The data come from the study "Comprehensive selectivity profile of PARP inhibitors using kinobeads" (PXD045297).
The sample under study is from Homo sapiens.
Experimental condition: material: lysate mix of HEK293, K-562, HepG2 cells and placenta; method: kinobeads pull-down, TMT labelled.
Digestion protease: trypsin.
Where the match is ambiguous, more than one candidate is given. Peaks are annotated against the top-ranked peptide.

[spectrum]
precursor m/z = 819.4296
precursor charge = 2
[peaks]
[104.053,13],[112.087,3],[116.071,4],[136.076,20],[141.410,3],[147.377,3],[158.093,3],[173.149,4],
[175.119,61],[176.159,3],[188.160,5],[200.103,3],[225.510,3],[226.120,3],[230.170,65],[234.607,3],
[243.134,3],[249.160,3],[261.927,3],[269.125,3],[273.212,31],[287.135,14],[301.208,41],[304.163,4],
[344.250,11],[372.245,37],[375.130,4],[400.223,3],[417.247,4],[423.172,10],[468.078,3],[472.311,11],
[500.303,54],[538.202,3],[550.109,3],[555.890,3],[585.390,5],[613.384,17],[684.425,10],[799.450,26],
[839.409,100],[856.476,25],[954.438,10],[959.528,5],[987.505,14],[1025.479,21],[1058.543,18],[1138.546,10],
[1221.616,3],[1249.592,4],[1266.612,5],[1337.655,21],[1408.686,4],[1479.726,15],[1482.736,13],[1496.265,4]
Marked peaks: y1 (175.119) | y2 (304.163) | y3 (417.247) | y7 (839.409) | y8 (954.438) | y9 (1025.479) | y10 (1138.546) | y11 (1266.612) | y12 (1337.655) | b1 (301.208) | b2 (372.245) | b3 (500.303) | b4 (613.384) | b5 (684.425) | b6 (799.450) | b7 (856.476) | b8 (987.505) | b9 (1058.543) | b10 (1221.616) | y1-NH3 (158.093) | y2-NH3 (287.135) | y3-NH3 (400.223) | y11-NH3 (1249.592) | a1 (273.212) | a2 (344.250) | a3 (472.311) | a4 (585.390) | int AQ (200.103) | int IE (243.134) | int GMAY (423.172) | imm M (104.053) | imm R-NH3 (112.087) | imm Y (136.076) | cleaved tag (230.170)
Call: [TMT6plex]-AAQIADGMAYIER
Confidence: 0.99
Mods: a TMT 6/10/11-plex tag on the N-terminus
Monoisotopic mass: 1636.8446 Da
Precursor mass error: +0.0 ppm
Explained intensity: 88%
Bond coverage: 12 of 12
Source protein: Tyrosine-protein kinase Yes (YES1, P07947)
Position in protein: 377-389
Organism: Homo sapiens
Peptide ends: one end was not made by the enzyme